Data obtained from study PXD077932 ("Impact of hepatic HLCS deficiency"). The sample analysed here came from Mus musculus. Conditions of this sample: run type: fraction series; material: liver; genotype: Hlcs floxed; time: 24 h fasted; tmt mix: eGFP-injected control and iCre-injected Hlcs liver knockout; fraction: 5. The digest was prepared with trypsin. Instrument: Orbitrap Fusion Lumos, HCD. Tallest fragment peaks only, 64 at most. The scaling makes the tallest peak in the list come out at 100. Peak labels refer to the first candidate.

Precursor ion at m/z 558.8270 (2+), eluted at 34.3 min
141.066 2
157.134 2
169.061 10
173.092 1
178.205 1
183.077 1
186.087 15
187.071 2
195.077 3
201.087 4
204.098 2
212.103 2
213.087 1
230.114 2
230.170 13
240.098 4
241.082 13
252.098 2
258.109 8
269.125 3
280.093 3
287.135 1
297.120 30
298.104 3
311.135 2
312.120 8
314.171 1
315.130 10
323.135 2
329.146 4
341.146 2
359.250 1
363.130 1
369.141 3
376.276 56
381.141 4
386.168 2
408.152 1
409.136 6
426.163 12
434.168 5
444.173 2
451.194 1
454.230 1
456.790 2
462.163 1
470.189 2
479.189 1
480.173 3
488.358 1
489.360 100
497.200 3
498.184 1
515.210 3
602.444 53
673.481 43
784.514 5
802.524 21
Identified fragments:
mz,ion
376.28,y1
489.36,y2
602.44,y3
673.48,y4
802.52,y5
187.07,b2
315.13,b3
444.17,b4
515.21,b5
359.25,y1-NH3
784.51,y5-H2O
456.79,y6-H2O^2+
169.06,b2-H2O
297.12,b3-H2O
298.10,b3-NH3
426.16,b4-H2O
497.20,b5-H2O
498.18,b5-NH3
287.14,a3
173.09,EA-CO internal
183.08,EA-H2O internal
186.09,GQ internal
201.09,EA internal
230.11,QE-CO internal
240.10,QE-H2O internal
258.11,QE internal
311.14,QEA-H2O internal
314.17,EAI internal
329.15,QEA internal
386.17,GQEA internal
230.17,whole tag
Sequences that fit:
1. EGQEAILK[TMT6plex], 99%
PTMs: a TMT 6/10/11-plex tag on K8; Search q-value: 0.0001; Protein match: m7GpppX diphosphatase (Dcps, Q9DAR7); Position in protein: 246-253; Species: Mus musculus; Precursor neutral mass: 1115.639 Da; Residues whose order the peaks leave open: E1-G2